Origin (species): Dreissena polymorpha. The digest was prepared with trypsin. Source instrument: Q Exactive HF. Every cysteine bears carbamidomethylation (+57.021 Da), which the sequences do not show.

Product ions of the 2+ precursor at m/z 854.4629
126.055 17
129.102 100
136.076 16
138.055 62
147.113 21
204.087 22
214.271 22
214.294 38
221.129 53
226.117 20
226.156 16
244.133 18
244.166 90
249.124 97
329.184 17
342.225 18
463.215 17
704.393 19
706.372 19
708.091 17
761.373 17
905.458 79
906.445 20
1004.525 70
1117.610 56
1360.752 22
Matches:
  TFVDKLVAQHSTHPK, 99%
Modifications: none
Theoretical neutral mass: 1706.9104 Da
Mass error: +0.5 ppm
Matched intensity: 68%
Bond coverage: 9 of 14
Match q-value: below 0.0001
Protein: Myosin motor domain-containing protein (DPMN_026642, A0A9D4RDQ0)
Taxon: Dreissena polymorpha
Residues whose order the peaks leave open: T1-F2, A8-Q9, H10-H13
Matched peaks:
m/z 129.102: y(1)-H2O
m/z 249.124: b(2)
m/z 244.166: y(2)
m/z 905.458: y(8)
m/z 1004.525: y(9)
m/z 1117.610: y(10)
m/z 221.129: a(2)
m/z 1360.752: y(12)
m/z 147.113: y(1)
m/z 706.372: y(6)
m/z 704.393: b(6)
m/z 463.215: b(4)
m/z 226.156: y(2)-H2O